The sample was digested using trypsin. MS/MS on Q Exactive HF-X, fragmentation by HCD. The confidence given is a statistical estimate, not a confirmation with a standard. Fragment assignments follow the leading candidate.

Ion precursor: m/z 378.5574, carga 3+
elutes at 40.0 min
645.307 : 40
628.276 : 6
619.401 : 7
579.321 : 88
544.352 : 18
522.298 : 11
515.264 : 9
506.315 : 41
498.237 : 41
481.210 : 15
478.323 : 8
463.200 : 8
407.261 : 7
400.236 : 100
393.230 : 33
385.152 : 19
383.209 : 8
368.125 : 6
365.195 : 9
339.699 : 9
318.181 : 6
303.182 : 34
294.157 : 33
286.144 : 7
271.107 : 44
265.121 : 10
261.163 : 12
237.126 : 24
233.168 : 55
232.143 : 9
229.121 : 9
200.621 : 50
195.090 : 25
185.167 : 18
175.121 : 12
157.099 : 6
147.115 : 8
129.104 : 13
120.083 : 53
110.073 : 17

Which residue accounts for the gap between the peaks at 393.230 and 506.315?
Here the gap is 113.085, a match for leucine or isoleucine (L/I) with its residue mass of 113.084.

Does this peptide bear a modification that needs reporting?
No reportable modification.

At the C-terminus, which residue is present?
Arginine, R.

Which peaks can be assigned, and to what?
- y(1), 175.121
- y(2), 232.143
- y(3), 303.182
- y(4), 400.236
- y(4)^2+, 200.621
- y(5), 515.264
- b(2), 195.090
- b(3), 294.157
- b(4), 393.230
- b(5), 506.315
- b(6), 619.401
- y(4)-NH3, 383.209
- y(5)-NH3, 498.237
- a(5), 478.323
- int. LD, 229.121
- imm(H), 110.073

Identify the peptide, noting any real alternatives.
GHVVLLDPAGR - 99%

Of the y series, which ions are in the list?
y1, y2, y3, y4 and y5.

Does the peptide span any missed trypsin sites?
Count: 0.

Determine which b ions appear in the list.
b2, b3, b4, b5 and b6.

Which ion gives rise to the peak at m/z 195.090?
m/z 195.090 is identified as b(2), representing the first 2 residues (GH), charge 1+.